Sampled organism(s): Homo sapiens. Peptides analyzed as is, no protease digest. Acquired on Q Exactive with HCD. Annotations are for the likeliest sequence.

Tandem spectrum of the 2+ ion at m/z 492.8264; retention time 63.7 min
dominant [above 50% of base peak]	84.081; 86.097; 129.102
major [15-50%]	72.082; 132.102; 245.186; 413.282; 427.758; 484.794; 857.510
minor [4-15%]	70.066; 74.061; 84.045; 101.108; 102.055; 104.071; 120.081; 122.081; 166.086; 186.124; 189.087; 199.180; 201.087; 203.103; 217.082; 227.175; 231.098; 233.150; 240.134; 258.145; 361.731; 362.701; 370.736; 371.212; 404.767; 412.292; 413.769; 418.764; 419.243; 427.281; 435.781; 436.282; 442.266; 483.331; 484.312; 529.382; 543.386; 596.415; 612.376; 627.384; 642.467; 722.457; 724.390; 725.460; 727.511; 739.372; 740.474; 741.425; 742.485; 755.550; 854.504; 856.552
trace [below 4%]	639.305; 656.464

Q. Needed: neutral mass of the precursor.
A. It comes to 983.638 Da, via (m/z − 1.00728) × 2.

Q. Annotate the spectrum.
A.
84.045 E-18 immonium
84.081 K-17 immonium
86.097 L/I immonium
101.108 a1
102.055 E immonium
132.102 y1
227.175 y2-18
240.134 b2-18
245.186 y2
258.145 b2
361.731 b7-18(2+)
370.736 b7(2+)
412.292 internal IGKL
418.764 b8-17(2+)
427.281 b8(2+)
442.266 b4
484.312 precursor-17(2+)
543.386 y5
627.384 b6
656.464 y6
722.457 b7-18
727.511 y7
740.474 b7
856.552 y8

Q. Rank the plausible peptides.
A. KEAIGKLLL
Conf.: 99%

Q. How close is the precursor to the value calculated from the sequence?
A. m/z calculated: 492.8262. Resulting error: +0.3 ppm.

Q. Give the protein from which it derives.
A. Cadherin-like and PC-esterase domain-containing protein 1 (CPED1, A4D0V7), residues 328 to 336.

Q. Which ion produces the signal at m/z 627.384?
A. m/z 627.384 is b6: the first 6 residues (KEAIGK), charge 1+.

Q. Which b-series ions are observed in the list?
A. b2, b4, b6, b7 and b8.